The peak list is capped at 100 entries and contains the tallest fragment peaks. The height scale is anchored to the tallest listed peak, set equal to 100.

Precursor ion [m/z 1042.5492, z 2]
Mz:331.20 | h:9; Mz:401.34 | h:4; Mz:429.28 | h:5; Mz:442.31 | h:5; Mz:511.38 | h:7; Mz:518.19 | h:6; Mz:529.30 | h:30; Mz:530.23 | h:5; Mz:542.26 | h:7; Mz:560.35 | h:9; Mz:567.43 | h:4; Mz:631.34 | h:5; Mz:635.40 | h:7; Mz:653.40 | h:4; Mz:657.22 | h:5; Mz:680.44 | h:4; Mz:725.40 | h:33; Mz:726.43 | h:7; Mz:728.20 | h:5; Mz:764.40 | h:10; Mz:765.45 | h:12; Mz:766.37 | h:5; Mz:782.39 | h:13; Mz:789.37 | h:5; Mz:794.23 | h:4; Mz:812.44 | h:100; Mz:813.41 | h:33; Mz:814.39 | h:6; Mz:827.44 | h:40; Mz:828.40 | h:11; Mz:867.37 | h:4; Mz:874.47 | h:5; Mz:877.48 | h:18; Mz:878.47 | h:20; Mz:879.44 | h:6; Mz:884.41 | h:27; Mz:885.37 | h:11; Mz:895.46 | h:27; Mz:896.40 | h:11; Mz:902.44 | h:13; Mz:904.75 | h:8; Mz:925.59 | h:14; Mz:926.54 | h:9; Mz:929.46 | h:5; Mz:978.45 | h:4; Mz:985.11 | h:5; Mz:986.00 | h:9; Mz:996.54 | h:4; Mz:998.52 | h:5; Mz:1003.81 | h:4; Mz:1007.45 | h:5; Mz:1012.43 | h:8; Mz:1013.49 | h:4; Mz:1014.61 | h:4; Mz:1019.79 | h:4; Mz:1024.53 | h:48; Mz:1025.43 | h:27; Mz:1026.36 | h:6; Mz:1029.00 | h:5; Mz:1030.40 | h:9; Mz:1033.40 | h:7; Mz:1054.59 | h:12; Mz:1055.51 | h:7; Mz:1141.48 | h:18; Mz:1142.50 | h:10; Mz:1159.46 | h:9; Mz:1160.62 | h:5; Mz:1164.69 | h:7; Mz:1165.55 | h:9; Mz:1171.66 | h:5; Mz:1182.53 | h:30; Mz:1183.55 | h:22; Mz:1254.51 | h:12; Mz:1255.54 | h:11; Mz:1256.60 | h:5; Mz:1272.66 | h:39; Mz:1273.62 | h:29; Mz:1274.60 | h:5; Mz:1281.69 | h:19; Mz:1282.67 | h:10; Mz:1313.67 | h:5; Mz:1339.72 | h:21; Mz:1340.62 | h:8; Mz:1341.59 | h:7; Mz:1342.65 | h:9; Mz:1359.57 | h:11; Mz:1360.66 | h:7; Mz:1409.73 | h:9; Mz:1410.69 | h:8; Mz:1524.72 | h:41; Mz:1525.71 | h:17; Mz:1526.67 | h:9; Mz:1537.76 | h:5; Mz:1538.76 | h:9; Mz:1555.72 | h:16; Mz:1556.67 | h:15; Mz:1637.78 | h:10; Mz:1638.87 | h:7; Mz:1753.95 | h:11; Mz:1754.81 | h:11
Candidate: EFGLIDQVQEISPVPTPSK
Confidence in the match: 99%
Calculated monoisotopic mass: 2083.0837 Da; Precursor error: +0.1 ppm; Intensity explained: 61%; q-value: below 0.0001; Precursor neutral mass: 2083.084 Da; Order not fixed by the main ion series: E1-L4, P13-V14, P15-T16, P17-K19
Peak assignments: 812.44 -> y8 | 1524.72 -> y14 | 1272.66 -> b11 | 813.41 -> y8 isotope | 725.40 -> y7 | 1182.53 -> y11 | 529.30 -> y5 | 1273.62 -> b11 isotope | 884.41 -> b8-H2O | 895.46 -> y17-H2O++ | 1183.55 -> y11 isotope | 1281.69 -> y12 | 1141.48 -> b10-H2O | 1525.71 -> y14 isotope | 1555.72 -> b14 | 1556.67 -> b14 isotope | 925.59 -> y9 | 902.44 -> b8 | 1054.59 -> y10 | 1359.57 -> b12 | 1753.95 -> b16 | 1754.81 -> b16 isotope | 1282.67 -> y12 isotope | 1637.78 -> y15 | 1165.55 -> y11-NH3 | 1342.65 -> b12-NH3 | 331.20 -> y3 | 1030.40 -> b9 | 1409.73 -> y13 | 1159.46 -> b10 | 926.54 -> y9 isotope | 560.35 -> b5 | 1538.76 -> b14-NH3 | 1410.69 -> y13 isotope | 1012.43 -> b9-H2O | 1360.66 -> b12 isotope | 1638.87 -> y15 isotope | 726.43 -> y7 isotope | 1055.51 -> y10 isotope | 1164.69 -> y11-H2O | 542.26 -> b5-H2O | 657.22 -> b6-H2O | 530.23 -> y5 isotope | 1160.62 -> b10 isotope | 874.47 -> a8 | 429.28 -> b4-H2O | 1537.76 -> b14-H2O

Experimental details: Taxonomy: Magallana gigas. Conditions of this sample: material: gill mitochondria; extract: phosphoprotein-enriched mitochondrial proteins. The proteins had been digested by trypsin. Fragment m/z values are accurate only to about 0.5.